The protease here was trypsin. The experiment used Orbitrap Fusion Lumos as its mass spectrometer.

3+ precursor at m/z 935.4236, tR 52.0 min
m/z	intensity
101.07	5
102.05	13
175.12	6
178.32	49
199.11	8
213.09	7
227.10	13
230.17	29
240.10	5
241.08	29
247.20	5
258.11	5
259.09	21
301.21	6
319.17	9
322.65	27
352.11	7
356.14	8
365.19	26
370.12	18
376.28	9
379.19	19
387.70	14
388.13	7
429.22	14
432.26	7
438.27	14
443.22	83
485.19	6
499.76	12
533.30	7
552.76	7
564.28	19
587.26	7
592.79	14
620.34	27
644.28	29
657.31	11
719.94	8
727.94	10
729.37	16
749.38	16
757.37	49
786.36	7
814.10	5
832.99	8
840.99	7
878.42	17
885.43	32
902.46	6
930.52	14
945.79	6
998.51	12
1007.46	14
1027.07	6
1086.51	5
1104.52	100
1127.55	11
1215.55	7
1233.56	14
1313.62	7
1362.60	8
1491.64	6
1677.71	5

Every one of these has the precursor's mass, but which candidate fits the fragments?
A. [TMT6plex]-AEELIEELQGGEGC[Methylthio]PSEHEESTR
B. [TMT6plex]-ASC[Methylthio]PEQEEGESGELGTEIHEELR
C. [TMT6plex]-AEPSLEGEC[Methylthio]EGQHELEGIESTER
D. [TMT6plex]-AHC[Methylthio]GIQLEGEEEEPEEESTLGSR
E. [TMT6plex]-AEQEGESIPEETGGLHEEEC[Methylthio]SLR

D, namely [TMT6plex]-AHC[Methylthio]GIQLEGEEEEPEEESTLGSR. Count the b and y ions that match: 2 for A, 2 for B, 2 for C, 31 for D and 2 for E.

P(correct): 0.99
Peak assignments: 101.07 is immonium Q, 102.05 is immonium E, 175.12 is y1, 199.11 is int. EP-CO, 227.10 is int. EP, 230.17 is whole tag, 241.08 is int. EE-H2O, 259.09 is int. EE, 301.21 is b1, 319.17 is y3, 322.65 is b4++, 356.14 is int. EEP, 370.12 is int. EEE-H2O, 379.19 is b5++, 388.13 is int. EEE, 432.26 is y4, 438.27 is b2, 443.22 is b6++, 485.19 is int. EEEP, 499.76 is b7++, 533.30 is y5, 552.76 is y10++, 564.28 is b8++, 587.26 is b3, 592.79 is b9++, 620.34 is y6, 644.28 is b4, 657.31 is b10++, 729.37 is a5, 749.38 is y7, 757.37 is b5, 786.36 is b12++, 878.42 is y8, 885.43 is b6, 998.51 is b7, 1007.46 is y9, 1086.51 is y10-H2O, 1104.52 is y10, 1127.55 is b8, 1215.55 is y11-H2O, 1233.56 is y11, 1313.62 is b10, 1362.60 is y12, 1491.64 is y13, 1677.71 is y15